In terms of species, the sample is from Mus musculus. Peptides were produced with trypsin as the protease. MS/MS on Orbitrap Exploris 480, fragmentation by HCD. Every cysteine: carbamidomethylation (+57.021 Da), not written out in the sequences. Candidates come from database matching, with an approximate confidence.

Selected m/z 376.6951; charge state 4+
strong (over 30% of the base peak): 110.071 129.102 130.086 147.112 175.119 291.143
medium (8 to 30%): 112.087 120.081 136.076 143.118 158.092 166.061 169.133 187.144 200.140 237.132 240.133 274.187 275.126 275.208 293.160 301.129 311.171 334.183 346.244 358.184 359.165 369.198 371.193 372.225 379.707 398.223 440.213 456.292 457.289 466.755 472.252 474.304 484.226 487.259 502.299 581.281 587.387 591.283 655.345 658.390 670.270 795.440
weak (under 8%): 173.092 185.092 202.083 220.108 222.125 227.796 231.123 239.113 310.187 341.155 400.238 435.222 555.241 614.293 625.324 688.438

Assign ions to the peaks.
147.112,y1
275.208,y2
346.244,y3
474.304,y4
587.387,y5
688.438,y6
466.755,y8^2
129.102,y1-H2O
130.086,y1-NH3
456.292,y4-H2O
400.238,y7-H2O^2
240.133,b2-NH3
120.081,b2-H2O^2
310.187,b3-H2O
311.171,b3-NH3
440.213,b4-NH3
555.241,b5-NH3
670.270,b6-NH3

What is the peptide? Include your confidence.
- QKAEDDETLQAKK (0.99)

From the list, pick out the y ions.
y1, y2, y3, y4, y5, y6 and y8.

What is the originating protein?
Treacle protein (Tcof1, O08784), residues 63 to 75.

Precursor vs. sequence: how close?
Referenced to the computed m/z of 376.6967, the error is -4.2 ppm.

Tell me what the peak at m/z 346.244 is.
m/z 346.244 corresponds to y3, i.e. the last 3 residues (AKK), charge 1+.